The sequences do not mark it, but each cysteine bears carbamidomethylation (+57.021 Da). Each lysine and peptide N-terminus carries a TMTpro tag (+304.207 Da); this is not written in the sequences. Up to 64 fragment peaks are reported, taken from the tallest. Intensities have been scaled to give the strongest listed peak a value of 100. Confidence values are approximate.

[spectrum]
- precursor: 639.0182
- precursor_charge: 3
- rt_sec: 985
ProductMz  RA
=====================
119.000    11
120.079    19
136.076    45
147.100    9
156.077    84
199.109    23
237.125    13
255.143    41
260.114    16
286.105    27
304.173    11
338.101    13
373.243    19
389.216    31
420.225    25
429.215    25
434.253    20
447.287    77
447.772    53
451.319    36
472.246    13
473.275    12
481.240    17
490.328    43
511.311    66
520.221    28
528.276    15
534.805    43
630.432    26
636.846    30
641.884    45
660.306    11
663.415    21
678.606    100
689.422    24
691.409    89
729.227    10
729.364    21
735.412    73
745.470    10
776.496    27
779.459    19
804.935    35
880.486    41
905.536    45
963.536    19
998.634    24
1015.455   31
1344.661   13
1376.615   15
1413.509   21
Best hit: AAPFLTYFGLFQVH
Estimated confidence: highly likely, 90%
Alternative assignments: nothing close
Mods: only the fixed ones | Chemical formula: C89[13C]7H136N18[15N]2O21 | Monoisotopic mass: 1914.0364 Da | Precursor error: -1.9 ppm | Share of listed intensity explained: 30% | Cleavages seen: 5 of 13 | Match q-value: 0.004 | Neutral mass: 1914.033 Da | Residues whose order the peaks leave open: A1-A2, P3-F4, L5-T6, Y7-Q12
Fragment assignments:
- 691.409: b(4)
- 156.077: y(1)
- 447.287: b(2)
- 136.076: Imm-Y
- 905.536: b(6)
- 255.143: y(2)
- 389.216: int LFQ
- 663.415: a(4)
- 120.079: Imm-F
- 481.240: int YFGL

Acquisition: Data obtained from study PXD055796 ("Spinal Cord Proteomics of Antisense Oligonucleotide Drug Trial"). Derived from Homo sapiens. Recorded for this sample: run type: fraction series; material: spinal cord tissue; extract: high-pH reversed-phase peptide fraction; fraction: 55. The proteins were cleaved with trypsin. Spectra were acquired by HCD fragmentation; the instrument was Orbitrap Astral.